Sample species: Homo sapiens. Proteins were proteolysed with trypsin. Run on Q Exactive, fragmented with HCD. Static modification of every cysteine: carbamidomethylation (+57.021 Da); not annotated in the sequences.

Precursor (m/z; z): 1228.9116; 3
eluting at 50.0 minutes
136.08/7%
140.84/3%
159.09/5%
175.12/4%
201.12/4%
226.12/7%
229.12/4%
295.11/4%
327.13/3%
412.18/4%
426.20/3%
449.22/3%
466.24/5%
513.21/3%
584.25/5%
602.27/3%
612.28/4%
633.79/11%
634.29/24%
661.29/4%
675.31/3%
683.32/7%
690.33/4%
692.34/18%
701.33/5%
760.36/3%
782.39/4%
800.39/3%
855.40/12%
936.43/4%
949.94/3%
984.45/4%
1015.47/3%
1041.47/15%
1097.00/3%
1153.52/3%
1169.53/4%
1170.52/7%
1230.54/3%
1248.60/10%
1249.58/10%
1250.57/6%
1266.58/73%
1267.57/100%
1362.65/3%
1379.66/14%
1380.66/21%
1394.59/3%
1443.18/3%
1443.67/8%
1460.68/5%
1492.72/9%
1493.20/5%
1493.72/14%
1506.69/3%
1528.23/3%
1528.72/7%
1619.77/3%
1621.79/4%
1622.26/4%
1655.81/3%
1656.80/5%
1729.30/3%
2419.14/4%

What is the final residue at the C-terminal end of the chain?
Arginine, i.e. R.

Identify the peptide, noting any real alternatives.
1. VEGGTWAVYERPN(deam)FAGYMYILPQGEYPEYQR 95%

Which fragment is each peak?
136.08 is Y immonium, 159.09 is W immonium, 175.12 is y1, 201.12 is a2, 226.12 is internal PQ, 229.12 is b2, 295.11 is internal YM, 412.18 is internal PQGE, 426.20 is b5-H2O, 449.22 is y3-NH3, 466.24 is y3, 612.28 is b6-H2O, 633.79 is y10++, 675.31 is y5-NH3, 683.32 is b7-H2O, 690.33 is y11++, 692.34 is y5, 701.33 is b7, 800.39 is b8, 855.40 is y6, 949.94 is b17++, 984.45 is y7, 1015.47 is b18++, 1041.47 is y8, 1097.00 is b19++, 1169.53 is y9, 1248.60 is b11, 1266.58 is y10, 1267.57 is y10 iso1, 1362.65 is y11-NH3, 1379.66 is y11, 1380.66 is y11 iso1, 1443.18 is y23++, 1443.67 is b13-NH3, 1460.68 is b13, 1528.23 is y25++, 1528.72 is y25++ iso1, 1655.81 is y13, 1656.80 is y13 iso1, 2419.14 is b21